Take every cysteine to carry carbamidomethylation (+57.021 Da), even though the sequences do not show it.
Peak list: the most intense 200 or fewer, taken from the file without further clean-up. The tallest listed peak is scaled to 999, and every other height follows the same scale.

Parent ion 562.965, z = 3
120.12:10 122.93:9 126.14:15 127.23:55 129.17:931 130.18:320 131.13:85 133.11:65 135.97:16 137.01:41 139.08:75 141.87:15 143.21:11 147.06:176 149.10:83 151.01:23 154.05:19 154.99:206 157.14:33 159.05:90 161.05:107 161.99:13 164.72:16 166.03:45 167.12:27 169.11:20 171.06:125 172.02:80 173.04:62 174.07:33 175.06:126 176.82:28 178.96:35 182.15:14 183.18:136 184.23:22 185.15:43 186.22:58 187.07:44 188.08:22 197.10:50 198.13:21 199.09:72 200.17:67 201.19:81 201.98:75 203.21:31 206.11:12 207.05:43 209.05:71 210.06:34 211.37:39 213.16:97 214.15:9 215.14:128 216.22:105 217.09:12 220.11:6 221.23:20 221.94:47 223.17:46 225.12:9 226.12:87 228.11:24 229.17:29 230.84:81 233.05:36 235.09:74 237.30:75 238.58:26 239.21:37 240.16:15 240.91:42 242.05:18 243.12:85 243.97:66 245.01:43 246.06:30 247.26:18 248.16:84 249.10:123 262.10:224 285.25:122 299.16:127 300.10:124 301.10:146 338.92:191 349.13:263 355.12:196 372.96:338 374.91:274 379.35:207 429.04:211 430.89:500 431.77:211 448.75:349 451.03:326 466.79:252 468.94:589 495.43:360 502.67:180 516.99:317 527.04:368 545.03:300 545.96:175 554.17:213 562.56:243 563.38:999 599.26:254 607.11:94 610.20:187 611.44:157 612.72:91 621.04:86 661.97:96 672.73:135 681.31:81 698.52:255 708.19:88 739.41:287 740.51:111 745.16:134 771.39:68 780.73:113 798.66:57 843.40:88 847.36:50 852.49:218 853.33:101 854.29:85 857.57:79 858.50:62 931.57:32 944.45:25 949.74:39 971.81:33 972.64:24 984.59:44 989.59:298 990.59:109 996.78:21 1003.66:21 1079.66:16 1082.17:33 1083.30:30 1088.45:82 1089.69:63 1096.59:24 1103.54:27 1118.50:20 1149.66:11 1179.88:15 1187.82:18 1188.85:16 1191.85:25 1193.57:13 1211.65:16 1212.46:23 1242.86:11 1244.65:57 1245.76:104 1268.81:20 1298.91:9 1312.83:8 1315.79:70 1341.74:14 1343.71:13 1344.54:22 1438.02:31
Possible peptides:
#1 KAGSVGVVHLEFNSDK 99%
Mods: none; Chemical formula: C74H119N21O24; Share of listed intensity explained: 28%; Bond coverage: 10 of 15; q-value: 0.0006; Protein match: 6-phosphogluconolactonase (FOXG_10324, A0A0J9VG67); Species: Fusarium oxysporum; Precursor neutral mass: 1685.873 Da
Fragment matches:
| m/z | ion |
|---|---|
| 129.17 | y1-H2O or b3^2 |
| 147.06 | y1 |
| 183.18 | b2-NH3 |
| 229.17 | a3 |
| 239.21 | b3-H2O |
| 262.10 | y2 |
| 349.13 | y3 |
| 448.75 | y12^3 |
| 495.43 | y8^2 |
| 545.03 | y9^2 |
| 599.26 | b7 |
| 610.20 | y5 |
| 672.73 | y12^2 |
| 698.52 | b8 |
| 739.41 | y6 |
| 740.51 | y6 13C |
| 852.49 | y7 |
| 853.33 | y7 13C |
| 989.59 | y8 |
| 990.59 | y8 13C |
| 1088.45 | y9 |
| 1244.65 | y11 |
| 1343.71 | y12 |

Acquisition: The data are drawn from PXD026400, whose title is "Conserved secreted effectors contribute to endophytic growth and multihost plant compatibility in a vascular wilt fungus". The analysed material came from Fusarium oxysporum f. sp. lycopersici 4287. Conditions of this sample: strain: 4287; extract: secreted proteins, 3 kDa cutoff concentrate, in-gel trypsin digest. Proteolysis: trypsin. The instrument in this experiment was LTQ Orbitrap Elite. Expect fragment mass errors of up to 0.5 m/z.